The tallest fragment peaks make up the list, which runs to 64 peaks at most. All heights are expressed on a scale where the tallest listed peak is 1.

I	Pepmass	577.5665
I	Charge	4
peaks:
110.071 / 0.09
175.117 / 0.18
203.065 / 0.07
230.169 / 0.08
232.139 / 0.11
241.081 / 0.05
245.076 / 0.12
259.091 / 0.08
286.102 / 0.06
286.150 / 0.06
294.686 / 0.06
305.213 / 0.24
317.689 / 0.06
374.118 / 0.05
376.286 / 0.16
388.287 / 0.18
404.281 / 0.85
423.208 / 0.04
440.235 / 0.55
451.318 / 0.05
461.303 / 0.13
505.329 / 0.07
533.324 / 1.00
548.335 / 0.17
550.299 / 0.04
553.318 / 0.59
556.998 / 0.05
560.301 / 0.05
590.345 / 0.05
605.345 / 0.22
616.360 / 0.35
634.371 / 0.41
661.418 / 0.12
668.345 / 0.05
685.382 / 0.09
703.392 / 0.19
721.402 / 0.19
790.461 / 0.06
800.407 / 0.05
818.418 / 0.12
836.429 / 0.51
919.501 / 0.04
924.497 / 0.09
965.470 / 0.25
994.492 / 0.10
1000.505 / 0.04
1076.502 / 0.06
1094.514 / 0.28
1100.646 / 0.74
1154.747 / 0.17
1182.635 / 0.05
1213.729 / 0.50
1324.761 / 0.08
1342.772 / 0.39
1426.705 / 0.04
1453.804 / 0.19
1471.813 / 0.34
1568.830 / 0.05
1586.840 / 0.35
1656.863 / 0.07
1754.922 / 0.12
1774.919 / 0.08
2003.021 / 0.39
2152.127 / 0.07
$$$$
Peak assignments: 110.071 is imm. H | 175.117 is y1 | 203.065 is internal SD | 241.081 is internal EE-H2O | 245.076 is internal DE | 259.091 is internal EE | 286.150 is y2-NH3 | 305.213 is whole tag | 374.118 is internal DEE | 376.286 is a1 | 404.281 is b1 | 423.208 is y3-NH3 | 440.235 is y3 | 505.329 is a2 | 533.324 is b2 | 548.335 is internal K(+304.21)D | 553.318 is y4 | 616.360 is b3-H2O | 634.371 is b3 | 661.418 is internal IK(+304.21)D | 668.345 is y5 | 703.392 is b4-H2O | 721.402 is b4 | 790.461 is internal EIK(+304.21)D | 818.418 is b5-H2O | 836.429 is b5 | 965.470 is b6 | 1076.502 is b7-H2O | 1094.514 is b7 | 1100.646 is y6 | 1213.729 is y7 | 1324.761 is y8-H2O | 1342.772 is y8 | 1453.804 is y9-H2O | 1471.813 is y9 | 1568.830 is y10-H2O | 1586.840 is y10 | 1754.922 is b10 | 1774.919 is y12
Match: (+304.21)-VETSDEEIK(+304.21)DLHQR
Confidence: very strong, 99%
PTMs: a TMTpro tag on the N-terminus and a TMTpro tag on K9; Elemental formula: C86[13C]14H165N23[15N]4O34; Theoretical neutral mass: 2306.2363 Da; Mass error: +0.2 ppm; Share of listed intensity explained: 81%; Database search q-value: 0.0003; From protein: Epoxide hydrolase 1 (Ephx1, Q9D379); Taxon: Mus musculus

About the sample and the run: The sample originates from Mus musculus. Sample details: strain: C57BL/6J; genotype: wild type; mixed in run: ages 6, 15, 24 and 30 months. Protease: trypsin. Instrument = Orbitrap Fusion Lumos.